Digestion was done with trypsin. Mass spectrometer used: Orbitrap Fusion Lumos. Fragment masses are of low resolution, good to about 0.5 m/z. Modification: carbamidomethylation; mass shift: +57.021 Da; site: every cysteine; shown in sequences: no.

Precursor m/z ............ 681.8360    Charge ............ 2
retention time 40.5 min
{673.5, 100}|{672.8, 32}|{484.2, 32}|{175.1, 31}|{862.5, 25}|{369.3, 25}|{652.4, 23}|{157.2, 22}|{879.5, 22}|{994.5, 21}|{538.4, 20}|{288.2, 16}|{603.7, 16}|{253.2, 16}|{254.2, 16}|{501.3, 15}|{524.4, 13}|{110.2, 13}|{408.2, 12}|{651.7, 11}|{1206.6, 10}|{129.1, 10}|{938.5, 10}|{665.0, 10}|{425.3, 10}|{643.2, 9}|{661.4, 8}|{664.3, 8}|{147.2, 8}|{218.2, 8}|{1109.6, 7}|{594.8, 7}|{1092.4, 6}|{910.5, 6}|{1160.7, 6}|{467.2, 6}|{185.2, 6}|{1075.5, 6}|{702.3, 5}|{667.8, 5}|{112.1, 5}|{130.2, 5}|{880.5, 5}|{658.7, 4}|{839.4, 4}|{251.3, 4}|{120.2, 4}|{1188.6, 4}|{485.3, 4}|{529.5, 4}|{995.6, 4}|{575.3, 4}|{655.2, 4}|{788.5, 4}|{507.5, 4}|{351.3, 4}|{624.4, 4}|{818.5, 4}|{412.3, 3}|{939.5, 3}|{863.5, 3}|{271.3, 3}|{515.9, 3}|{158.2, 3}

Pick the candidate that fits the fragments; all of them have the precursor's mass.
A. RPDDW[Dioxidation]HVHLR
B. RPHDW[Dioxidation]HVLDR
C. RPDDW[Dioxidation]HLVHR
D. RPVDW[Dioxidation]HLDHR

A: RPDDW[Dioxidation]HVHLR. b and y ions that find a matching peak: 21 for A, 7 for B, 16 for C and 8 for D.

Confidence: good, 90%
Ion assignments:
mz,ion
110.2,Imm-H
129.1,a1
157.2,y1-18
175.1,y1
254.2,b2
271.3,y2-17
288.2,y2
351.3,b3-18
369.3,b3
408.2,y3-17
425.3,y3
467.2,b4-17
484.2,b4
485.3,b4 M+1
524.4,y4
538.4,b8^2
661.4,y5
672.8,p-18^2
702.3,b5
839.4,b6
862.5,y6-17
863.5,y6-17 M+1
879.5,y6
880.5,y6 M+1
910.5,a7
938.5,b7
939.5,b7 M+1
994.5,y7
995.6,y7 M+1
1075.5,b8
1109.6,y8
1160.7,a9
1206.6,y9